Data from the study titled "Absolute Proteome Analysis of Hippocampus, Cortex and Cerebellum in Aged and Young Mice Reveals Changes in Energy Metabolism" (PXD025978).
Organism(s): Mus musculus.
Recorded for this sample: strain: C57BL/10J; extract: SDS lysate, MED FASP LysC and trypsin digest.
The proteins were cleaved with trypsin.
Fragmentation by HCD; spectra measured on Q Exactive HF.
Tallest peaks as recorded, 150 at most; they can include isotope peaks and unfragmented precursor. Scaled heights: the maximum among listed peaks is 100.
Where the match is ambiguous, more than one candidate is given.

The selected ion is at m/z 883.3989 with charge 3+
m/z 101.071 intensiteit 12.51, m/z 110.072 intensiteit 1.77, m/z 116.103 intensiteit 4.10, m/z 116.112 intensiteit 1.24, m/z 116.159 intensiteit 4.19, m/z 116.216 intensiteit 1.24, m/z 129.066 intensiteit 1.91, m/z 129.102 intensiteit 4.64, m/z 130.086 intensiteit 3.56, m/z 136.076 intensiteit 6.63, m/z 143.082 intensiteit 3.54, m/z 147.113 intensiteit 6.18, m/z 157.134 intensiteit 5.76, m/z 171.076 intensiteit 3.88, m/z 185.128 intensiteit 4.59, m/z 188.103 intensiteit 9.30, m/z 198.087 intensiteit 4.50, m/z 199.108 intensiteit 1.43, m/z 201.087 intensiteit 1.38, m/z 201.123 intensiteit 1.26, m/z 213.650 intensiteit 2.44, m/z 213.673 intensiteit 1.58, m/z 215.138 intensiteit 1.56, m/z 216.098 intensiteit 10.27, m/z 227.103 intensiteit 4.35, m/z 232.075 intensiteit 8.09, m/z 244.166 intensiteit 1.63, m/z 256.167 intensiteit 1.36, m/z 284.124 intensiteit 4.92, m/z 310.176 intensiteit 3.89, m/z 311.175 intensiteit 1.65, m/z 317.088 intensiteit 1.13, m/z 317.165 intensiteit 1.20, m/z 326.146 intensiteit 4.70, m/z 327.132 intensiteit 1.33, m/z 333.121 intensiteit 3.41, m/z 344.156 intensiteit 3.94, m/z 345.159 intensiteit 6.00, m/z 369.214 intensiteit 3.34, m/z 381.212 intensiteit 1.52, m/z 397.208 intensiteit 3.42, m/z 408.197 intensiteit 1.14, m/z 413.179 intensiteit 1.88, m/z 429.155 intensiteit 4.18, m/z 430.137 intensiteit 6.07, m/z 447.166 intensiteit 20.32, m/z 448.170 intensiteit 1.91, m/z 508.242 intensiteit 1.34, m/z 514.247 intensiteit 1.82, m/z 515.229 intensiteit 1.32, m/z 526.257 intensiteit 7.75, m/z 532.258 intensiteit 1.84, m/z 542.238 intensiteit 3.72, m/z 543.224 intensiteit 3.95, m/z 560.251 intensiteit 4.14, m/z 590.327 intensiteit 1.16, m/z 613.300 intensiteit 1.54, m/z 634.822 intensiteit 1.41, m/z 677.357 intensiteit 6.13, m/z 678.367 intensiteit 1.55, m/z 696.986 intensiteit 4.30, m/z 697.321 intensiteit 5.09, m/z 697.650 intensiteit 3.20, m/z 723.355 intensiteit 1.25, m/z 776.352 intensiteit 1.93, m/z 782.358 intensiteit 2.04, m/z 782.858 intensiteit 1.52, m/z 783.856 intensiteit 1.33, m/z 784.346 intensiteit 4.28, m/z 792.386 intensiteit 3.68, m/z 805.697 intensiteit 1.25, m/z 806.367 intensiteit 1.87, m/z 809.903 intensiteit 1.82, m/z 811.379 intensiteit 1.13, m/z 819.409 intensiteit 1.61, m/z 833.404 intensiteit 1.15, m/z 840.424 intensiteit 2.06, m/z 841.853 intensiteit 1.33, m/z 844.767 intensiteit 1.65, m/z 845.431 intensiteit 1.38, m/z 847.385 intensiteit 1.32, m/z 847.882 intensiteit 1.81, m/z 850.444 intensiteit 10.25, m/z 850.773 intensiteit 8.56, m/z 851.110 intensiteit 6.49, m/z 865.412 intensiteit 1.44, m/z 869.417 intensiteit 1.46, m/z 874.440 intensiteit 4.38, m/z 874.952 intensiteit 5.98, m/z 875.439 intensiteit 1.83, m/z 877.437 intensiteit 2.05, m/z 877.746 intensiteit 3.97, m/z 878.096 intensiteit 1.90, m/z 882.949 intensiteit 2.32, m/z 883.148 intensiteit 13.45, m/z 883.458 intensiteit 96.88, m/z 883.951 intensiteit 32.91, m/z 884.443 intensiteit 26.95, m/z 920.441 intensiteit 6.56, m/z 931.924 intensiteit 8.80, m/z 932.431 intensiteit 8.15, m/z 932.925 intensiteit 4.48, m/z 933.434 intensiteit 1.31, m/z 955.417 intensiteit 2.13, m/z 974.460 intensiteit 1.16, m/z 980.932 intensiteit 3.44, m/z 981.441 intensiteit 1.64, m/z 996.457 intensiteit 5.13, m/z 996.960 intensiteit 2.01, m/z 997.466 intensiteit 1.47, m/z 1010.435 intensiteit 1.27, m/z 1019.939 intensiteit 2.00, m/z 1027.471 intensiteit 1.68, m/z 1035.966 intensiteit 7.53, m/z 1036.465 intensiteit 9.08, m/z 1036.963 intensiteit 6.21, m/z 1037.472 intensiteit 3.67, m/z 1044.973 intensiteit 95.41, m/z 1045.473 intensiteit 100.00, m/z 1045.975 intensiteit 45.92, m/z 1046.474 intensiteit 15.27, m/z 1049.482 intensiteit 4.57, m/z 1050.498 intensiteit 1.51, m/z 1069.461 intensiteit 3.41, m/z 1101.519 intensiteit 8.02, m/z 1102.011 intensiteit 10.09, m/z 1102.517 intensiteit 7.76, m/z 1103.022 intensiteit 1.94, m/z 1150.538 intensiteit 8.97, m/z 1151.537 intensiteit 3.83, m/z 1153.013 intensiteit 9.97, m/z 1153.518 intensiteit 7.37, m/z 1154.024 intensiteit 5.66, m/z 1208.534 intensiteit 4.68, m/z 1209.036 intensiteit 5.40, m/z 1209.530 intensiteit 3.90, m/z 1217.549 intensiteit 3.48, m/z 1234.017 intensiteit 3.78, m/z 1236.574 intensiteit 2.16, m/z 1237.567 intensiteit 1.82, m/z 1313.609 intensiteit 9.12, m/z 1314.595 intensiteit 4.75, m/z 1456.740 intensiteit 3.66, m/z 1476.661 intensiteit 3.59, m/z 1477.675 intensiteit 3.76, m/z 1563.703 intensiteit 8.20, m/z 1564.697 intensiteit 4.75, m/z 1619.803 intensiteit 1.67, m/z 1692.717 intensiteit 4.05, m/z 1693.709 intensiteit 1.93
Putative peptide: NTQCIPEGLESYYTEQDSSAREK
Estimated probability: 99%
Alternative assignments: none
Mods: none
Theoretical neutral mass: 2647.1708 Da
Intensity explained: 59%
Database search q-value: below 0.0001
Protein: Neuronal vesicle trafficking-associated protein 1 (Nsg1, Q62092)
Location: 120-142
Precursor neutral mass: 2647.175 Da
Peak labels: immonium Q 101.071, y1-H2O 129.102, y1-NH3 130.086, immonium Y 136.076, y1 147.113, a2 188.103, b2-H2O 198.087, internal PE-CO 199.108, b2 216.098, internal PE 227.103, internal QC 232.075, internal PEG 284.124, b3-H2O 326.146, b3-NH3 327.132, internal TQC 333.121, b3 344.156, internal QCI 345.159, internal IPEG 397.208, b4-H2O 429.155, b4-NH3 430.137, b4 447.166, b4 iso1 448.170, a5 532.258, b5-H2O 542.238, b5-NH3 543.224, b5 560.251, y5 590.327, y6 677.357, y13++ 782.358, y13++ iso1 782.858, y7 792.386, y8 920.441, y16++ 931.924, y16++ iso1 932.431, y16++ iso2 932.925, y16++ iso3 933.434, y17++ 996.457, y17++ iso1 996.960, y17++ iso2 997.466, y18-H2O++ 1035.966, y18-H2O++ iso1 1036.465, y18-H2O++ iso2 1036.963, y18-H2O++ iso3 1037.472, y18++ 1044.973, y18++ iso1 1045.473, y18++ iso2 1045.975, y18++ iso3 1046.474, y9 1049.482, y19++ 1101.519, y10 1150.538, y10 iso1 1151.537, y20++ 1153.013, y20++ iso1 1153.518, y20++ iso2 1154.024, y21-NH3++ 1208.534, y21-NH3++ iso1 1209.036, y21-NH3++ iso2 1209.530, y11 1313.609, y12 1476.661, y12 iso1 1477.675, y13 1563.703, y13 iso1 1564.697, y14 1692.717, y14 iso1 1693.709